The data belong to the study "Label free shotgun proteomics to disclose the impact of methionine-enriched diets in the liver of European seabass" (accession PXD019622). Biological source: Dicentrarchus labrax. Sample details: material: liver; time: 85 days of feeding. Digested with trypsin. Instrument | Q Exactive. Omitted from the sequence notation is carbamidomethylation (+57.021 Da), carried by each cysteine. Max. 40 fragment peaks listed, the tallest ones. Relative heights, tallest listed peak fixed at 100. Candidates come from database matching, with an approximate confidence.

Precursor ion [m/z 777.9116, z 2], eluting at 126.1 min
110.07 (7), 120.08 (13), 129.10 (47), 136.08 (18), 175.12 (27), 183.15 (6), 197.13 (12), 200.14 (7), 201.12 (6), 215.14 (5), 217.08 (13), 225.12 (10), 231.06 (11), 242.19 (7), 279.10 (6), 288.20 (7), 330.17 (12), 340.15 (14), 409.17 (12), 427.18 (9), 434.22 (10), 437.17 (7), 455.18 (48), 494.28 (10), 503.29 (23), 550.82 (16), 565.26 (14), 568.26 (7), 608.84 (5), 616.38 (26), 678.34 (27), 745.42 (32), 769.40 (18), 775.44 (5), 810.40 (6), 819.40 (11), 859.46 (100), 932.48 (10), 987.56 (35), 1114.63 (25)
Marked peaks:
175.12: y1
197.13: a2
201.12: internal LS
225.12: b2
231.06: internal DD
242.19: internal LK
288.20: y2
330.17: internal ELS
340.15: b3
427.18: a4
437.17: b4-H2O
455.18: b4
494.28: y8++
503.29: y4
550.82: y9++
568.26: b5
616.38: y5
678.34: b6-H2O
745.42: y6
769.40: p-NH3++
810.40: b7
859.46: y7
987.56: y8
Sequences that fit: {"[Gln->pyro-Glu]-QLDDLKNELSQLR": "99%"}
PTMs: cyclisation to pyroglutamate on the N-terminus; Formula: C66H111N19O24; Precursor mass error: +2.4 ppm; Bonds covered: 10 of 12; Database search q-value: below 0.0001; Protein match: Large ribosomal subunit protein uL29 (rpl35, A0A8P4KAV8); Protein positions: 20-32; Measured neutral mass: 1553.809 Da